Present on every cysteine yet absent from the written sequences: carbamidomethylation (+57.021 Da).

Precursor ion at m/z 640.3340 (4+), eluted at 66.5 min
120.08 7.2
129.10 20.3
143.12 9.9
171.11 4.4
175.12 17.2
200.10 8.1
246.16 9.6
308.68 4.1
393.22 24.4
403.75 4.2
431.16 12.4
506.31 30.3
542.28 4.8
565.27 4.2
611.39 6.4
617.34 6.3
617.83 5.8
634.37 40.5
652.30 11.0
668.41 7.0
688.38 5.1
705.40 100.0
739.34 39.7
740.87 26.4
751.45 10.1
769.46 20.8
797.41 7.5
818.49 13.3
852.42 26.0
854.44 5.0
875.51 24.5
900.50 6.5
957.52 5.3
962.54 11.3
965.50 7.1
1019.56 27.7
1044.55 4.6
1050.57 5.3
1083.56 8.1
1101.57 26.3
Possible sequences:
- KRPFFVTSSPSMDILISSNFER | very likely
Elemental formula: C115H180N30O34S; Intensity explained: 27%; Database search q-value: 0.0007; Neutral mass: 2557.307 Da; Order not fixed by the main ion series: K1-S9, P10-S11, M12-D13, N19-E21
Fragment matches: {"y6": 739.34, "b13++": 740.87, "y7": 852.42, "y1": 175.12, "int PSMD": 431.16, "y5": 652.30, "b14++": 797.41, "imm. F": 120.08, "y8": 965.50, "b11++": 617.83, "b9": 1050.57, "y4": 565.27}
Likely co-fragmented peptide: KIGIAGAGTMGSGIAQIFAR/3 at m/z 640.36, with y2 246.16, y3 393.22, y4 506.31, b7 611.39, y5 634.37, b8 668.41, y6 705.40, b9 769.46, y7 818.49, y8 875.51, b10 900.50, b11 957.52, y9 962.54, y10 1019.56, b12 1044.55, b13 1101.57

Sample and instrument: Digest: trypsin. Mass spectrometer: Orbitrap Exploris 480. Fragmentation method: HCD.